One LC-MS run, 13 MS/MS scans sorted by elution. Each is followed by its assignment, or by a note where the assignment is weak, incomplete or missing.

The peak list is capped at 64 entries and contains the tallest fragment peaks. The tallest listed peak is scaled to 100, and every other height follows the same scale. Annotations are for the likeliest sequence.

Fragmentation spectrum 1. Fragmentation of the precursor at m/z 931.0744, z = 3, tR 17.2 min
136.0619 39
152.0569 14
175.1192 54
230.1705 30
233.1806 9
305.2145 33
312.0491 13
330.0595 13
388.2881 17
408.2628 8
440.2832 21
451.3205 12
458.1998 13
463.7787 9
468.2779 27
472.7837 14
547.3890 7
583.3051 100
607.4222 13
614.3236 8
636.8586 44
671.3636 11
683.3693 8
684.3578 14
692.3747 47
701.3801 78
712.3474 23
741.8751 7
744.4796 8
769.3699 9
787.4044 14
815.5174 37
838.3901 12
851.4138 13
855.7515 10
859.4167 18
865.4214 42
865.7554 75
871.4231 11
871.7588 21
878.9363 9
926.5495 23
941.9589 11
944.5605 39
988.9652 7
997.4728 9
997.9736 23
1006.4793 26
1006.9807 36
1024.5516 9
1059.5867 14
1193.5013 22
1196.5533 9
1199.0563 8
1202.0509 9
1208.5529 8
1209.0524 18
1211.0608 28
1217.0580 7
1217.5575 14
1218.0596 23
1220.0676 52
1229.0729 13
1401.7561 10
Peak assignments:
* 175.12 = y1
* 607.42 = y2
* 744.48 = y3
* 815.52 = y4
* 408.26 = y4^2+
* 944.56 = y5
* 472.78 = y5^2+
* 1059.59 = y6
* 636.86 = y8^2+
* 1401.76 = y9
* 701.38 = y9^2+
* 787.40 = y11^2+
* 468.28 = b1
* 583.31 = b2
* 712.35 = b3
* 769.37 = b4
* 926.55 = y5-H2O
* 463.78 = y5-H2O^2+
* 692.37 = y9-H2O^2+
* 878.94 = y14-H3PO4^2+
* 838.39 = b5-H3PO4
* 440.28 = a1
* 684.36 = a3
* 458.20 = int(DEGR)
* 305.21 = intact tag
Assignment: [+304.2071]-YDEGS[+79.9663]GGS[+79.9663]GDEGRDEAHK[+304.2071]R isolated at M+1 [confident]
PTMs: a TMTpro tag on the N-terminus, phosphorylation on S5, phosphorylation on S8 and a TMTpro tag on K18; Chemical formula: C95[13C]14H172N30[15N]4O47P2; Calculated monoisotopic mass: 2789.1940 Da; Explained intensity: 49%; Cleavages seen: 13 of 18

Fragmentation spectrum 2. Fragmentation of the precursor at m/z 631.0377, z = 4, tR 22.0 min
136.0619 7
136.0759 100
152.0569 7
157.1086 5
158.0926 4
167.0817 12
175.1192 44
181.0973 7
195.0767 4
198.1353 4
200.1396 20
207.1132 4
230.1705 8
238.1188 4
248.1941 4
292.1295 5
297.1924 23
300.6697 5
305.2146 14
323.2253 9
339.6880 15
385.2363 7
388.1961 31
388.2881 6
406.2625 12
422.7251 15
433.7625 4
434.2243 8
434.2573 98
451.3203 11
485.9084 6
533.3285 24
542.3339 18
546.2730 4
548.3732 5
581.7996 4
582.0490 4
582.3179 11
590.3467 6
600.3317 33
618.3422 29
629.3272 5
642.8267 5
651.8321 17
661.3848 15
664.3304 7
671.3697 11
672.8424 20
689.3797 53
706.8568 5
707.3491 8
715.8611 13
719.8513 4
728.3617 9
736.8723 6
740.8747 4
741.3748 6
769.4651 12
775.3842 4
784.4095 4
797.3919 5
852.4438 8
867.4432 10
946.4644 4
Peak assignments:
* 175.12 = y1
* 339.69 = y5^2+
* 434.26 = b1
* 618.34 = b3
* 689.38 = b4
* 852.44 = b5
* 157.11 = y1-H2O
* 158.09 = y1-NH3
* 422.73 = y7-H3PO4^2+
* 600.33 = b3-H2O
* 671.37 = b4-H2O
* 740.87 = b11-H3PO4^2+
* 406.26 = a1
* 590.35 = a3
* 661.38 = a4
* 292.13 = int(YQ)
* 136.08 = imm Y
* 305.21 = intact tag
* 741.37 = b11-H3PO4^2+ M+1
Assignment: [+304.2071]-EPSAYQSSTRS[+79.9663]PS[+79.9663]PYSRR isolated at M+1 [possible] / [+304.2071]-EPSAYQS[+79.9663]STRSPS[+79.9663]PYSRR isolated at M+1 [unlikely] / [+304.2071]-EPSAYQSS[+79.9663]TRSPS[+79.9663]PYSRR isolated at M+1 [unlikely]
The peaks do not settle the modification site.

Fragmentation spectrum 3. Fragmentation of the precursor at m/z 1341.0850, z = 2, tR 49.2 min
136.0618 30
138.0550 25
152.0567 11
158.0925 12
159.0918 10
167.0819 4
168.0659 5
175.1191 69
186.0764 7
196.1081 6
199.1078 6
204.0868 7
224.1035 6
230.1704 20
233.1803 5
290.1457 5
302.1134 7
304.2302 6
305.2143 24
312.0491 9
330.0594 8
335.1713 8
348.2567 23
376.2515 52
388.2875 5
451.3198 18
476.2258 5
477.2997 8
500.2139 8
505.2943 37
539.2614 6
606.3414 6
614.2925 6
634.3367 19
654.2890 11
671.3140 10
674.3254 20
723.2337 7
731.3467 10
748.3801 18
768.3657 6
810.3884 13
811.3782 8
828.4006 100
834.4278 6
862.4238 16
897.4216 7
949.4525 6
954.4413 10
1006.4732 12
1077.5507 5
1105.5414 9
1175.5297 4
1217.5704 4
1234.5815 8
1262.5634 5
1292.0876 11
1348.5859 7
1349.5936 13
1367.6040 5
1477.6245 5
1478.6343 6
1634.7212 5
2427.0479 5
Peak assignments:
* 175.12 = y1
* 290.15 = y2
* 476.23 = y3
* 674.33 = y5
* 731.35 = y6
* 828.40 = y7
* 376.25 = b1
* 505.29 = b2
* 634.34 = b3
* 748.38 = b4
* 862.42 = b5
* 949.45 = b6
* 1006.47 = b7
* 1105.54 = b8
* 1234.58 = b9
* 158.09 = y1-NH3
* 810.39 = y7-H2O
* 811.38 = y7-NH3
* 897.42 = y8-H3PO4
* 954.44 = y9-H3PO4
* 1348.59 = y13-H3PO4
* 1477.62 = y14-H3PO4
* 1217.57 = b9-NH3
* 348.26 = a1
* 477.30 = a2
* 606.34 = a3
* 834.43 = a5
* 1077.55 = a8
* 199.11 = int(PT)
* 302.11 = int(WD)
* 500.21 = int(PTWD)
* 539.26 = int(PGPTW)
* 654.29 = int(PGPTWD)
* 159.09 = imm W
* 305.21 = intact tag
* 1349.59 = y13-H3PO4 M+1
* 1478.63 = y14-H3PO4 M+1
Assignment: [+304.2071]-AEENNSGVESSGYGS[+79.9663]PGPTWDR isolated at M+1 [confident]
PTMs: a TMTpro tag on the N-terminus and phosphorylation on S15; Chemical formula: C103[13C]7H164N29[15N]2O45P; Calculated monoisotopic mass: 2679.1411 Da; Explained intensity: 71%; Cleavages seen: 15 of 21

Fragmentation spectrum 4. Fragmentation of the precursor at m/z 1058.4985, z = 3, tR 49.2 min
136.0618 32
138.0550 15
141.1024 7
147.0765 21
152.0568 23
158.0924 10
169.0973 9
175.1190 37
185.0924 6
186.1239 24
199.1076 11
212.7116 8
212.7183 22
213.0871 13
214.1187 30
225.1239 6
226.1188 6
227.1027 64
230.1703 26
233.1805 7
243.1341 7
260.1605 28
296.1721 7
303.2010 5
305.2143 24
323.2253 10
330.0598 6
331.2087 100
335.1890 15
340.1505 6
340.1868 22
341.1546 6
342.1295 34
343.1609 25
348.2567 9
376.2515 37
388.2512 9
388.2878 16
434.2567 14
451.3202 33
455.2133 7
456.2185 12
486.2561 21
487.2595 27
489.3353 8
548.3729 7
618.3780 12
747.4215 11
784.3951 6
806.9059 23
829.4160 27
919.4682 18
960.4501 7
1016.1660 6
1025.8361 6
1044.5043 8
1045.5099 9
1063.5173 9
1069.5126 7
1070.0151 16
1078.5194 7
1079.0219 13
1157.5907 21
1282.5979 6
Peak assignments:
* 175.12 = y1
* 331.21 = y3
* 829.42 = y8
* 1044.50 = y10
* 1157.59 = y11
* 806.91 = y15^2+
* 376.25 = b1
* 489.34 = b2
* 618.38 = b3
* 747.42 = b4
* 919.47 = b6
* 1063.52 = b8
* 158.09 = y1-NH3
* 1078.52 = y22-H3PO4^2+
* 1045.51 = b8-H2O
* 348.26 = a1
* 456.22 = int(PRSD)
* 305.21 = intact tag
* 1079.02 = y22-H3PO4^2+ M+1
Assignment: [+304.2071]-ALEEGDGSVSGSS[+79.9663]PRSDISQPASQDGVR isolated at M+1 [possible] / [+304.2071]-ALEEGDGSVS[+79.9663]GSSPRSDISQPASQDGVR isolated at M+1 [unlikely] / [+304.2071]-ALEEGDGSVSGS[+79.9663]SPRSDISQPASQDGVR isolated at M+1 [unlikely]
The peaks do not settle the modification site.

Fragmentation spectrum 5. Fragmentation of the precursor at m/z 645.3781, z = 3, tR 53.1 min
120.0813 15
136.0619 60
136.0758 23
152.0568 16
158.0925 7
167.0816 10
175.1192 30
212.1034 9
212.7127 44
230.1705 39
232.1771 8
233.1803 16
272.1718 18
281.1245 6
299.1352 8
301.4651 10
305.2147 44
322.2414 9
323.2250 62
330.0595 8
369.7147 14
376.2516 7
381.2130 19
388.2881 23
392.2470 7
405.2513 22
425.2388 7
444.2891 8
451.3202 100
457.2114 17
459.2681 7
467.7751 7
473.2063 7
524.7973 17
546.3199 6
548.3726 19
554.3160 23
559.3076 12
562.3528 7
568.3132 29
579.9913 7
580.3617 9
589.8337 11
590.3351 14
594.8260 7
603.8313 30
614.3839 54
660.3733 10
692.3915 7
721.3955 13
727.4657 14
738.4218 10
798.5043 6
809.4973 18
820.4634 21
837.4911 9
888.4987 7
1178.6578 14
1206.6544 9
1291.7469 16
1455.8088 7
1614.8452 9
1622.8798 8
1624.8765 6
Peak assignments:
* 451.32 = y1
* 614.38 = y2
* 727.47 = y3
* 798.50 = y4
* 738.42 = b3
* 369.71 = b3^2+
* 837.49 = b4
* 467.78 = b5^2+
* 524.80 = b6^2+
* 568.31 = b7^2+
* 1206.65 = b8
* 603.83 = b8^2+
* 660.37 = b9^2+
* 721.40 = b3-NH3
* 820.46 = b4-NH3
* 559.31 = b7-H2O^2+
* 594.83 = b8-H2O^2+
* 809.50 = a4
* 1178.66 = a8
* 281.12 = int(PNS-H2O)
* 299.14 = int(PNS)
* 136.08 = imm Y
* 305.21 = intact tag
Assignment: [+304.2071]-RYNVPNSAIYK[+304.2071] isolated at M+1 [confident]
PTMs: a TMTpro tag on the N-terminus and a TMTpro tag on K11; Chemical formula: C76[13C]14H143N19[15N]4O23; Calculated monoisotopic mass: 1932.1078 Da; Explained intensity: 43%; Cleavages seen: 8 of 10

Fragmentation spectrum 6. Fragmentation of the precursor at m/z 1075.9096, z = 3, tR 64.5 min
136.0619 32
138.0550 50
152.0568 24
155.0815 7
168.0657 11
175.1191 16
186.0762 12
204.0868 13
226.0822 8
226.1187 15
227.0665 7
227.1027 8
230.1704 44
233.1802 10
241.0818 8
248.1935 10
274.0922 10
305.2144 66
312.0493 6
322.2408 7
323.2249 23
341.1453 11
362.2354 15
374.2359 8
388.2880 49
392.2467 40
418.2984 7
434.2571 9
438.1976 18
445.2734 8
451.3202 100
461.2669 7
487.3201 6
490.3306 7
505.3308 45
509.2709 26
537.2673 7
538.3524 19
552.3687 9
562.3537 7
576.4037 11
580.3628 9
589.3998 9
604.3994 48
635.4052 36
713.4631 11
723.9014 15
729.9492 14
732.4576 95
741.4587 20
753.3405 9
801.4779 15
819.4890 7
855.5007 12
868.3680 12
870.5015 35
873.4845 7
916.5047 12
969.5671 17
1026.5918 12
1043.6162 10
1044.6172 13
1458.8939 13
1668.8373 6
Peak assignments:
* 451.32 = y1
* 538.35 = y2
* 635.41 = y3
* 732.46 = y4
* 392.25 = b1
* 505.33 = b2
* 604.40 = b3
* 741.46 = b4
* 870.50 = b5
* 969.57 = b6
* 1026.59 = b7
* 1458.89 = b8
* 729.95 = b8^2+
* 801.48 = y5-H3PO4
* 916.50 = y6-H3PO4
* 1668.84 = y13-H3PO4
* 487.32 = b2-H2O
* 576.40 = a3
* 713.46 = a4
* 226.12 = int(PQ)
* 341.15 = int(PQD)
* 438.20 = int(PPQD)
* 490.33 = int(GK[+304.2071])
* 537.27 = int(PPQDV)
* 589.40 = int(VGK[+304.2071])
* 305.21 = intact tag
Assignment: [+304.2071]-SLVHEVGK[+304.2071]PPQDVTDDS[+79.9663]PPSK[+304.2071] isolated at M+1 [probable] / [+304.2071]-SLVHEVGK[+304.2071]PPQDVT[+79.9663]DDSPPSK[+304.2071] isolated at M+1 [unlikely]
The peaks do not settle the modification site.
PTMs: a TMTpro tag on the N-terminus, a TMTpro tag on K8, phosphorylation on S17 and a TMTpro tag on K21; Chemical formula: C120[13C]21H230N29[15N]6O47P; Calculated monoisotopic mass: 3223.6948 Da; Explained intensity: 56%; Cleavages seen: 12 of 20

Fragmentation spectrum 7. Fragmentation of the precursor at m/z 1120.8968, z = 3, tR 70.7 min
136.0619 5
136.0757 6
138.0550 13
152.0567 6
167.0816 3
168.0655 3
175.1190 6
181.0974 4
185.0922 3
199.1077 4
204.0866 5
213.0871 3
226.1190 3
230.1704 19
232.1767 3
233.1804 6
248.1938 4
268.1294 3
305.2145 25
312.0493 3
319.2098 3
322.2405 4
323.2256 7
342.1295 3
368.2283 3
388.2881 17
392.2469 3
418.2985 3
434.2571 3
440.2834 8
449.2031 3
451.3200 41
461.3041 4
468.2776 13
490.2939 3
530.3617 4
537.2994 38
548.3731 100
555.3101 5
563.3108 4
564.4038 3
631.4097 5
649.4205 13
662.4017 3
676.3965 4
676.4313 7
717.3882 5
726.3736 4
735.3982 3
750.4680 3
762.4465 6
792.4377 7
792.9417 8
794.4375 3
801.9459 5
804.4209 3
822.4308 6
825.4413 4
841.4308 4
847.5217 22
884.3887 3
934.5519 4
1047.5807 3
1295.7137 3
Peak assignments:
* 451.32 = y1
* 548.37 = y2
* 649.42 = y3
* 750.47 = y4
* 847.52 = y5
* 934.55 = y6
* 1295.71 = y9
* 468.28 = b1
* 555.31 = b2
* 530.36 = y2-H2O
* 631.41 = y3-H2O
* 825.44 = y13-H3PO4^2+
* 537.30 = b2-H2O
* 735.40 = b4-H2O
* 822.43 = b5-H3PO4
* 676.40 = b7-H3PO4^2+
* 841.43 = b9-H3PO4^2+
* 440.28 = a1
* 167.08 = int(SP-H2O)
* 181.10 = int(PT-H2O)
* 185.09 = int(SP)
* 199.11 = int(PT)
* 449.20 = int(SPTY)
* 136.08 = imm Y
* 305.21 = intact tag
Assignment: [+304.2071]-YSPTS[+79.9663]PK[+304.2071]YS[+79.9663]PTSPTYSPTTPK[+304.2071] isolated at M+1 [possible] / [+304.2071]-YS[+79.9663]PTSPK[+304.2071]YS[+79.9663]PTSPTYSPTTPK[+304.2071] isolated at M+1 [unlikely] / [+304.2071]-YSPT[+79.9663]SPK[+304.2071]YS[+79.9663]PTSPTYSPTTPK[+304.2071] isolated at M+1 [unlikely]
The peaks do not settle the modification site.

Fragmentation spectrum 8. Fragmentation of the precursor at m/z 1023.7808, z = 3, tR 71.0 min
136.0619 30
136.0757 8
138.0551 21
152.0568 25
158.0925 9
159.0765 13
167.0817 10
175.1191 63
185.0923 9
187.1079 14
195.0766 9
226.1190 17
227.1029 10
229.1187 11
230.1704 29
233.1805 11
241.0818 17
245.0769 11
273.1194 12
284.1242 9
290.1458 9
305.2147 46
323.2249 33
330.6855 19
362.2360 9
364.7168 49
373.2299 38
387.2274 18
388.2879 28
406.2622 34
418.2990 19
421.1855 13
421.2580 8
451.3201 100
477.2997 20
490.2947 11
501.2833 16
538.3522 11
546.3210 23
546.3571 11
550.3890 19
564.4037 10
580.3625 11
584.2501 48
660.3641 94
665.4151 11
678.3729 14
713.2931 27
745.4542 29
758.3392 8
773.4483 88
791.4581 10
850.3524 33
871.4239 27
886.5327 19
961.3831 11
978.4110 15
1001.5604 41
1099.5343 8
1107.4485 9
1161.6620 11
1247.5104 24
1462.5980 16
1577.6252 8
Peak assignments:
* 175.12 = y1
* 290.15 = y2
* 421.19 = y3
* 584.25 = y4
* 713.29 = y5
* 850.35 = y6
* 978.41 = y7
* 1107.45 = y8
* 406.26 = b1
* 477.30 = b2
* 758.34 = b4
* 871.42 = b5
* 1099.53 = b7
* 158.09 = y1-NH3
* 273.12 = y2-NH3
* 961.38 = y7-NH3
* 1247.51 = y10-CH4SO
* 1462.60 = y12-CH4SO
* 1577.63 = y13-CH4SO
* 546.32 = b3-H3PO4
* 660.36 = b4-H3PO4
* 773.45 = b5-H3PO4
* 886.53 = b6-H3PO4
* 1001.56 = b7-H3PO4
* 159.08 = int(SA)
* 187.11 = int(VS)
* 229.12 = int(ID)
* 136.08 = imm Y
* 305.21 = intact tag
Assignment: [+304.2071]-TAS[+79.9663]NIIDVSAADSQGM[+15.9949]EQHEYMDR isolated at M+1 [probable] / [+304.2071]-TAS[+79.9663]NIIDVSAADSQ[+0.9840]GM[+15.9949]EQHEYMDR [unlikely]
Deamidation and a 13C precursor both add about 1 Da.
PTMs: a TMTpro tag on the N-terminus, phosphorylation on S3 and oxidation on M16; Chemical formula: C116[13C]7H196N33[15N]2O50PS2; Calculated monoisotopic mass: 3067.3225 Da; Explained intensity: 52%; Cleavages seen: 13 of 23

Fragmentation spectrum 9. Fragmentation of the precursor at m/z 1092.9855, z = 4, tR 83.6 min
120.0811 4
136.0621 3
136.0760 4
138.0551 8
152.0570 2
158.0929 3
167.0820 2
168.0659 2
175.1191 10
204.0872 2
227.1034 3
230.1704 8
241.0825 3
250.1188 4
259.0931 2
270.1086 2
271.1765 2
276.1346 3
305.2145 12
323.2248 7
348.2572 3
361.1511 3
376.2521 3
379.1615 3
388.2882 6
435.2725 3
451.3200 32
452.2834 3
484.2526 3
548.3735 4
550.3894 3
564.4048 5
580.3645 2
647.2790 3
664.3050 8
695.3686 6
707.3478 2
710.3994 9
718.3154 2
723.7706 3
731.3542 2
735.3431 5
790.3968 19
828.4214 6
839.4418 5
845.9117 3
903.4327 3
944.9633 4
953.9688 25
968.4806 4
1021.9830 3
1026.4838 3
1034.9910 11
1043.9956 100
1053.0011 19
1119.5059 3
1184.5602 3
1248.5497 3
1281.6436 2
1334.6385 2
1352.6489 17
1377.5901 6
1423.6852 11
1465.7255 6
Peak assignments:
* 175.12 = y1
* 828.42 = y7
* 1281.64 = y12
* 1465.73 = y14
* 452.28 = b1
* 695.37 = b3
* 158.09 = y1-NH3
* 271.18 = y2-NH3
* 120.08 = imm F
* 305.21 = intact tag
Assignment: [+304.2071]-FQDSS[+79.9663]SEEEDIAEEADHS[+79.9663]K[+304.2071]PSPGEAVPENEAIR isolated at M+1 [unlikely] / [+304.2071]-FQDS[+79.9663]S[+79.9663]SEEEDIAEEADHSK[+304.2071]PSPGEAVPENEAIR isolated at M+1 [unlikely] / [+304.2071]-FQDSS[+79.9663]S[+79.9663]EEEDIAEEADHSK[+304.2071]PSPGEAVPENEAIR isolated at M+1 [unlikely] / [+304.2071]-FQDS[+79.9663]SSEEEDIAEEADHS[+79.9663]K[+304.2071]PSPGEAVPENEAIR isolated at M+1 [unlikely]
The peaks do not settle the modification site.

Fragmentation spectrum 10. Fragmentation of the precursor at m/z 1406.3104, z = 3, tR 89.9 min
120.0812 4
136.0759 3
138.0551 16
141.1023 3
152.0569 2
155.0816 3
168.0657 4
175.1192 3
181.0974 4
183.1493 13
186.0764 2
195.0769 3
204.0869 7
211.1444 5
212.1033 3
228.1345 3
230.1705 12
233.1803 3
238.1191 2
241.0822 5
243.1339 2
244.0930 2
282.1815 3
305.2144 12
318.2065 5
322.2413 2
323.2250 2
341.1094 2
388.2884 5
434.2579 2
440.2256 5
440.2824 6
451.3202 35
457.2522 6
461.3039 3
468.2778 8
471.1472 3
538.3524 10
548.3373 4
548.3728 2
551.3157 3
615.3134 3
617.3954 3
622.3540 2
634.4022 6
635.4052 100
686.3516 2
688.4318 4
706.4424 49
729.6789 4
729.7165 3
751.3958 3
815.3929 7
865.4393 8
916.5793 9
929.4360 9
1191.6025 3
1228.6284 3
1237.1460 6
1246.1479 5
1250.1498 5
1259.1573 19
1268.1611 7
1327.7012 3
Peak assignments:
* 451.32 = y1
* 538.35 = y2
* 635.41 = y3
* 318.21 = y3^2+
* 706.44 = y4
* 916.58 = y6
* 468.28 = b1
* 615.31 = b2
* 686.35 = b3
* 815.39 = b4
* 929.44 = b5
* 617.40 = y3-H2O
* 688.43 = y4-H2O
* 551.32 = b2-CH4SO
* 622.35 = b3-CH4SO
* 751.40 = b4-CH4SO
* 865.44 = b5-CH4SO
* 1191.60 = b9-CH4SO
* 440.28 = a1
* 183.15 = int(PI-CO)
* 211.14 = int(PI)
* 212.10 = int(NP)
* 228.13 = int(VQ)
* 243.13 = int(LE)
* 244.09 = int(EN)
* 282.18 = int(PIA)
* 136.08 = imm Y
* 305.21 = intact tag
Assignment: [+304.2071]-YM[+15.9949]AENPTAGVVQEEEEDNLEYDS[+79.9663]DGNPIAPSK[+304.2071] isolated at M+1 [likely] / [+304.2071]-YM[+15.9949]AENPT[+79.9663]AGVVQEEEEDNLEYDSDGNPIAPSK[+304.2071] isolated at M+1 [unlikely] / [+304.2071]-YM[+15.9949]AENPTAGVVQEEEEDNLEY[+79.9663]DSDGNPIAPSK[+304.2071] isolated at M+1 [unlikely]
The peaks do not settle the modification site.

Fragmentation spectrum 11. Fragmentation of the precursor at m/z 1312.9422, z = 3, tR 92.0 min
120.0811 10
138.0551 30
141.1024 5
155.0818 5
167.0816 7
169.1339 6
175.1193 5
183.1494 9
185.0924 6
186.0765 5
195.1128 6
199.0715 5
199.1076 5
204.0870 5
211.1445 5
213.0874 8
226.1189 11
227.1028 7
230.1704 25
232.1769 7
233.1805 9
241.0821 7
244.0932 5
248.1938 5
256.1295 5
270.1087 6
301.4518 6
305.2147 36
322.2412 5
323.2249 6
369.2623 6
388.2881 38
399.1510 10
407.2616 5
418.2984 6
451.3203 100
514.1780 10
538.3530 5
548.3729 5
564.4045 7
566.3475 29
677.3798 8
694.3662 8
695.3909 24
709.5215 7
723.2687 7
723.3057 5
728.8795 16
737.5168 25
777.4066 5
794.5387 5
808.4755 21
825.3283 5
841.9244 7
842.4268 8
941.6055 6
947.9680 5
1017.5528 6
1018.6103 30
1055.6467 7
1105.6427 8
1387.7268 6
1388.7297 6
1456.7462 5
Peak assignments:
* 451.32 = y1
* 566.35 = y2
* 695.39 = y3
* 808.48 = y4
* 1018.61 = y6
* 1105.64 = y7
* 737.52 = b1
* 369.26 = b1^2+
* 794.54 = b2
* 941.61 = b3
* 1055.65 = b4
* 1387.73 = b7
* 694.37 = b7^2+
* 677.38 = y3-H2O
* 1456.75 = b8-H3PO4
* 728.88 = b8-H3PO4^2+
* 777.41 = b9-H3PO4^2+
* 841.92 = b10-H3PO4^2+
* 947.97 = b12-H3PO4^2+
* 709.52 = a1
* 167.08 = int(SP-H2O)
* 183.15 = int(PL-CO)
* 185.09 = int(SP)
* 199.11 = int(PE-CO)
* 211.14 = int(PL)
* 213.09 = int(PD)
* 227.10 = int(PE)
* 270.11 = int(PDG)
* 399.15 = int(EPDG)
* 514.18 = int(PDGED)
* 120.08 = imm F
* 305.21 = intact tag
* 842.43 = b10-H3PO4^2+ M+1
* 1388.73 = b7 M+1
Assignment: [+304.2071]-K[+304.2071]GFNGC[+57.0215]DS[+79.9663]PEPDGEDS[+79.9663]LEQSPLLEDK[+304.2071] isolated at M+1 [likely] / [+304.2071]-K[+304.2071]GFNGC[+57.0215]DS[+79.9663]PEPDGEDSLEQS[+79.9663]PLLEDK[+304.2071] isolated at M+1 [unlikely]
The peaks do not settle the modification site.

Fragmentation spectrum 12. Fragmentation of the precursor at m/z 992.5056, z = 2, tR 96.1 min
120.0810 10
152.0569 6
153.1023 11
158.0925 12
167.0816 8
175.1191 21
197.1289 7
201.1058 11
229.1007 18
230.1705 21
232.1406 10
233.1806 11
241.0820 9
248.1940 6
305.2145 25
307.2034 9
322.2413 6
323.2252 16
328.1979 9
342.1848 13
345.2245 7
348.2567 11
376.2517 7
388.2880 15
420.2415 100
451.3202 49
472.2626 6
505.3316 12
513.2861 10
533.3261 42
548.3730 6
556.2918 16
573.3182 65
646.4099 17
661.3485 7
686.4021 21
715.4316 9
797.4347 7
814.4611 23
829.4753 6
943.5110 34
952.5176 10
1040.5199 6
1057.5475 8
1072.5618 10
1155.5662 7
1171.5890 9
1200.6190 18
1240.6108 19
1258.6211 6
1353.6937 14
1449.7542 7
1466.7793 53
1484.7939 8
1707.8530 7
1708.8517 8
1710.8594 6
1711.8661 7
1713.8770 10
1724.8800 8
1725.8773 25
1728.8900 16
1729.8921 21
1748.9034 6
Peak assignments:
* 175.12 = y1
* 573.32 = y5
* 1155.57 = b6
* 1711.87 = b12
* 158.09 = y1-NH3
* 556.29 = y5-NH3
* 1040.52 = b5-H2O
* 1466.78 = b11-H3PO4
* 120.08 = imm F
* 305.21 = intact tag
Assignment: [+304.2071]-RHRHS[+79.9663]PTGPPGFPR isolated at M+1 [unlikely] / [+304.2071]-AAVGS[+79.9663]RSQGAAAAAAAGGR [unlikely] / [+304.2071]-RHRHSPT[+79.9663]GPPGFPR isolated at M+1 [unlikely]

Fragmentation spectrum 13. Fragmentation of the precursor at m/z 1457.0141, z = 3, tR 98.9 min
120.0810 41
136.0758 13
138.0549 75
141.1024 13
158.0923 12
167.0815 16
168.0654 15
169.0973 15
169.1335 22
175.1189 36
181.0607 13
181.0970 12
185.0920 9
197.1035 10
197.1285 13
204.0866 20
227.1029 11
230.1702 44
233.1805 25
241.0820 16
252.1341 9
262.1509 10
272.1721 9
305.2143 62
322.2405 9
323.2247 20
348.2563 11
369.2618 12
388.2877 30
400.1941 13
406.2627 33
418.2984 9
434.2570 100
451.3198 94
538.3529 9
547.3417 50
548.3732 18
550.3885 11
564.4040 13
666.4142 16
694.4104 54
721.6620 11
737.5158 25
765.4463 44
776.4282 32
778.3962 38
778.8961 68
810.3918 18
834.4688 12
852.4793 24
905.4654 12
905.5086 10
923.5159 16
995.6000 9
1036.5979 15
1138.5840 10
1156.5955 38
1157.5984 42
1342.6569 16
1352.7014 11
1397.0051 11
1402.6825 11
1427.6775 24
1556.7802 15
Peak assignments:
* 175.12 = y1
* 262.15 = y2
* 776.43 = y7
* 905.47 = y8
* 810.39 = y15^2+
* 434.26 = b1
* 547.34 = b2
* 694.41 = b3
* 765.45 = b4
* 852.48 = b5
* 923.52 = b6
* 1036.60 = b7
* 1352.70 = b10
* 158.09 = y1-NH3
* 1156.60 = y11-CH4SO
* 1342.66 = y13-CH4SO
* 778.40 = y15-CH4SO^2+
* 834.47 = b5-H2O
* 905.51 = b6-H2O
* 406.26 = a1
* 666.41 = a3
* 400.19 = int(GRGE)
* 120.08 = imm F
* 305.21 = intact tag
* 778.90 = y15-CH4SO^2+ M+1
* 1157.60 = y11-CH4SO M+1
Assignment: [+304.2071]-ELFASALSNDLLQNC[+57.0215]QVS[+79.9663]EEDGRGEPAM[+15.9949]ESSQIVSR isolated at M+2 [likely] / [+304.2071]-ELFASALS[+79.9663]NDLLQNC[+57.0215]QVSEEDGRGEPAM[+15.9949]ESSQIVSR isolated at M+2 [unlikely] / [+304.2071]-ELFASALSNDLLQNC[+57.0215]QVS[+79.9663]EEDGRGEP[+15.9949]AMESSQIVSR isolated at M+2 [unlikely]
The peaks do not settle the modification site.

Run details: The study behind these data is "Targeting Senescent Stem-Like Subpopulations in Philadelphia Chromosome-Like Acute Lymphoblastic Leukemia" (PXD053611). The sample derives from Mus musculus. Sample conditions: run type: fraction series; material: leukemia cells from xenograft; health: CRLF2-rearranged Ph-like B-cell acute lymphoblastic leukemia; treatment: ruxolitinib in vivo; extract: TiO2 phosphopeptide enrichment; mixed channels: ruxolitinib 0, 3, 7, 28, 56 days in two xenograft models; fraction: 7. Enzymatic digestion was performed using trypsin. The fragmentation method was HCD, and the measurements were made on Q Exactive HF.